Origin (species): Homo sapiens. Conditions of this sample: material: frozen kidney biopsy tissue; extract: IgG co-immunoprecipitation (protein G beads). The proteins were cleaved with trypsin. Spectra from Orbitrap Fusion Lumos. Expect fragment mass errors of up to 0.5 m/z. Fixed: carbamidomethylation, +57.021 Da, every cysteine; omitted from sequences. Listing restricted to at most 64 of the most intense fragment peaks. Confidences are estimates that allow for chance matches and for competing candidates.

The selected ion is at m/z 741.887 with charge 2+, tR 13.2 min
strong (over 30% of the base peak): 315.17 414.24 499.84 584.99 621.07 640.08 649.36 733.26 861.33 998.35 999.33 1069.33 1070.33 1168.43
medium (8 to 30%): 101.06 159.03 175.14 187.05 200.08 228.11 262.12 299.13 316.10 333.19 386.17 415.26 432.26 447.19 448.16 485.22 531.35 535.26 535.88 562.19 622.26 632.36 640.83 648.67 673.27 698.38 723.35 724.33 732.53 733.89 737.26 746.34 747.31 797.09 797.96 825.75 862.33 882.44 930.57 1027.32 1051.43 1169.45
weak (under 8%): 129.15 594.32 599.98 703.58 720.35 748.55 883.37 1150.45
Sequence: SVQVAHDNTVVASR, 99%
Modifications: none
Molecular formula: C61H103N21O22
Share of listed intensity explained: 65%
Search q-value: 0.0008
Protein match: Secretory phospholipase A2 receptor (PLA2R1, Q13018)
Protein positions: 129-142
Protein's organism: Homo sapiens
Measured neutral mass: 1481.759 Da
Peak assignments:
- y1, 175.14
- y2, 262.12
- y3, 333.19
- y4, 432.26
- y5, 531.35
- y6, 632.36
- y7, 746.34
- y8, 861.33
- y9, 998.35
- y9(2+), 499.84
- y10, 1069.33
- y10(2+), 535.26
- y11, 1168.43
- y11(2+), 584.99
- y12(2+), 648.67
- y13(2+), 698.38
- b2, 187.05
- b3, 315.17
- b4, 414.24
- b5, 485.22
- b7, 737.26
- b10, 1051.43
- b7-NH3, 720.35
- a2, 159.03
- a4, 386.17
- a6, 594.32
- parent-H2O(2+), 733.26
- b4 iso1, 415.26
- y7 iso1, 747.31
- y8 iso1, 862.33
- y9 iso1, 999.33
- y10 iso1, 1070.33
- y11 iso1, 1169.45